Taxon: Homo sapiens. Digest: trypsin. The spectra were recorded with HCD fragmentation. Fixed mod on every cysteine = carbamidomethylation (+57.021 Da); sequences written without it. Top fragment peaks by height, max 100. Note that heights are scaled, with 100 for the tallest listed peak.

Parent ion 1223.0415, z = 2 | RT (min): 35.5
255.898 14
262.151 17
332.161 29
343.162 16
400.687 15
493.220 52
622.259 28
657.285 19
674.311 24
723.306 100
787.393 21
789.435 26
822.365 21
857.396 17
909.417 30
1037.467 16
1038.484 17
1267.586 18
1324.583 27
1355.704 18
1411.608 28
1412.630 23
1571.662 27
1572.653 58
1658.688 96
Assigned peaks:
- y2 +SR, 262.151
- y4 +CA, 493.220
- y5 +E, 622.259
- y6 +T, 723.306
- y7 +V, 822.365
- y8 +S, 909.417
- y9 +Q, 1037.467
- y12 +GTE, 1324.583
- y13 +S, 1411.608
- y14 +C, 1571.662
- y15 +S, 1658.688
- b2 +IW[Dioxidation], 332.161
- b5 +LDN, 674.311
- b6 +L, 787.393
- b5-NH3, 657.285
- b7-NH3, 857.396
- int LDN, 343.162
Peptide matches:
- IW[Dioxidation]LDNLSCSGTEQSVTECASR, probability 0.90
Formula: C98H157N29O40S2 | Precursor mass error: +4.1 ppm | Bonds covered: 13 of 20 | Residues the ladder does not order: I1-W2, L3-N5, G10-E12, C18-A19, S20-R21